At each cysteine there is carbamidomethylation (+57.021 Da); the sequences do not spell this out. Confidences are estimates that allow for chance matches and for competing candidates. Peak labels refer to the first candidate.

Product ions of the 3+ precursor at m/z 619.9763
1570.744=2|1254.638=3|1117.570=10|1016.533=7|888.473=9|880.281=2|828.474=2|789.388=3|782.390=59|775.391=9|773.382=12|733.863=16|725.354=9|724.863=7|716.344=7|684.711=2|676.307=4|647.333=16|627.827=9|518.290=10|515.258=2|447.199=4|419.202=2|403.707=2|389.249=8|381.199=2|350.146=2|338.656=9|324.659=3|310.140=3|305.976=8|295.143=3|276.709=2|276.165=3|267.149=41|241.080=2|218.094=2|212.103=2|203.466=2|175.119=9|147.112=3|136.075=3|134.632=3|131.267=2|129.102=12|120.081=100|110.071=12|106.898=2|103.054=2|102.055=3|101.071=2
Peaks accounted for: 101.07 Q immonium; 102.06 E immonium; 110.07 H immonium; 120.08 F immonium; 175.12 y1; 267.15 a2; 276.17 y2; 295.14 b2; 310.14 int PPD; 350.15 int PDH; 389.25 y3; 447.20 int PPDH; 518.29 y4; 627.83 y10²⁺; 647.33 y5; 724.86 y12-H2O²⁺; 725.35 y12-NH3²⁺; 733.86 y12²⁺; 773.38 y13-H2O²⁺; 775.39 y6; 782.39 y13²⁺; 888.47 y7; 1016.53 y8; 1117.57 y9; 1254.64 y10
Sequence: FFPPDHTQLQEELTR 0.99
Calculated mass: 1856.9057 Da
Cleavages seen: 12 of 14
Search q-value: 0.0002
Source protein: FERM, ARHGEF and pleckstrin domain-containing protein 1 (FARP1, Q9Y4F1)
Residues: 119-133
Organism: Homo sapiens
Measured neutral mass: 1856.907 Da
Residues the ladder does not order: P4-D5

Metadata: Taxon: Homo sapiens. The sample: run type: fraction series; material: kidney cortex biopsy, pooled; fraction: gel slice 07. Proteins were subjected to digestion with trypsin. The data come from Q Exactive HF.